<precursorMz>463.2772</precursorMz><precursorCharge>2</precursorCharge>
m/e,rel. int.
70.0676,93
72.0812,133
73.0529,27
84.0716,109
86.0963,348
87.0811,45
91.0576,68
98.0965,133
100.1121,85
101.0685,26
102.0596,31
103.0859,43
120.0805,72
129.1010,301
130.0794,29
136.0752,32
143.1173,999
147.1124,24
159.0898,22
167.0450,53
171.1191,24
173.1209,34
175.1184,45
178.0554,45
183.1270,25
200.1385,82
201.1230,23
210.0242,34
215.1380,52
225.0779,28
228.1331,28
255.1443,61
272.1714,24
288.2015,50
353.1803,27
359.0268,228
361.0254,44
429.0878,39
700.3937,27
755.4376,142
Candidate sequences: {"[Carbamidomethyl]-LSPVISPR": 0.30}
Peak annotations:
70.0676	imm. P
72.0812	imm. V
86.0963	imm. L/I
143.1173	a1
175.1184	y1
201.1230	int. IS
228.1331	y4-NH3++
255.1443	y2-NH3
272.1714	y2
755.4376	y7

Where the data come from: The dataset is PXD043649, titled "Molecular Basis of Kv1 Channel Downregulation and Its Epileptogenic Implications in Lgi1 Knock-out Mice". This sample is of Mus musculus origin. The sample: extract: anti-Kv1.2 immunoprecipitate (CHAPS-solubilised). The digesting enzyme was trypsin. Recorded on Q Exactive.